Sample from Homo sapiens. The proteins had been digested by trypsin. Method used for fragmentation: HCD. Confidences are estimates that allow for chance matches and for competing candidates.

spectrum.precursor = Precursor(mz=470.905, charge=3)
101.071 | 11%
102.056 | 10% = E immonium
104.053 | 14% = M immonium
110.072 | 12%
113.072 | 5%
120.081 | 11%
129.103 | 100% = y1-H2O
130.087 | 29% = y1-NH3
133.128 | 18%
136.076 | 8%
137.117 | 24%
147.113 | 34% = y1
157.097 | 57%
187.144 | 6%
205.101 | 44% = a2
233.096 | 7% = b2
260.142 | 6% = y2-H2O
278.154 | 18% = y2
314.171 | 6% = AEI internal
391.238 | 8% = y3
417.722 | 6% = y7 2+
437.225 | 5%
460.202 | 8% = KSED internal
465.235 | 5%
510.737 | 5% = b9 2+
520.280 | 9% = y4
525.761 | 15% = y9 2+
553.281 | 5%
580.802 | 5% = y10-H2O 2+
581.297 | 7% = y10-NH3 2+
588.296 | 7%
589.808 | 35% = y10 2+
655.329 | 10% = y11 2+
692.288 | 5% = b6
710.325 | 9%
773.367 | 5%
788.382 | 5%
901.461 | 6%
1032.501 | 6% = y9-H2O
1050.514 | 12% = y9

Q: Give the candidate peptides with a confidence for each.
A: TMKSEDKAEIMK 99%

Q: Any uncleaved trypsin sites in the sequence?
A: 2 skipped, after K3 and K7.

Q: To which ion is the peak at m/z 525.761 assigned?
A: Assignment for m/z 525.761: y9 2+, i.e. the last 9 residues (SEDKAEIMK), charge 2+.